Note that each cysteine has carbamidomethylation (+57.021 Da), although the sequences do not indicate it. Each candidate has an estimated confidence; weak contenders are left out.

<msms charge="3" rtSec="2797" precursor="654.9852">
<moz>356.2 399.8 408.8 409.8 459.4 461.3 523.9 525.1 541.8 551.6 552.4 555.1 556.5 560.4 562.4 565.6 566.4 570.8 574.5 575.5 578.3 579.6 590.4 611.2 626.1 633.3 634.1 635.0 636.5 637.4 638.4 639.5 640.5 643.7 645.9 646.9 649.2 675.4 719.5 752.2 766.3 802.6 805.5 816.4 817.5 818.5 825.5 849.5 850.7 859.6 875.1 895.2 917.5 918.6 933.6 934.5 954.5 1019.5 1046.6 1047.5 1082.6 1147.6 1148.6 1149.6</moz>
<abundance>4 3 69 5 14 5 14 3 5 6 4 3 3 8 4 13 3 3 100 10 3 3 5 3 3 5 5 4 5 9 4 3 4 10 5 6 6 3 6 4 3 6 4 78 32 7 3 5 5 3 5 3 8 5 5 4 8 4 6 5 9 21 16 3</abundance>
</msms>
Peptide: DVAKEFDQLTPEESQAR (99%)
Elemental formula: C83H131N23O32; Monoisotopic mass: 1961.9330 Da; Share of listed intensity explained: 68%; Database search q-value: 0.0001; Observed mass: 1961.934 Da
Peak labels:
y3-H2O	356.2
y7^2	408.8
y8^2	459.4
y4	461.3
b9^2	523.9
b10-H2O^2	565.6
b10^2	574.5
y5	590.4
y11^2	637.4
y6	719.5
b7	805.5
y7	816.4
y7 13C	817.5
b15^2	859.6
y15^2	875.1
y8	917.5
y8 13C	918.6
b8	933.6
b9	1046.6
b10	1147.6
b10 13C	1148.6

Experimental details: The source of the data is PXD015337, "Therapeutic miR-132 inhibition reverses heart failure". Source organism: Rattus norvegicus. Conditions of this sample: material: neonatal rat cardiomyocytes, membrane protein fraction. Enzyme used for proteolysis: trypsin. Source instrument: Orbitrap Fusion Lumos. Low-resolution MS/MS; allow 0.5 m/z on fragment masses.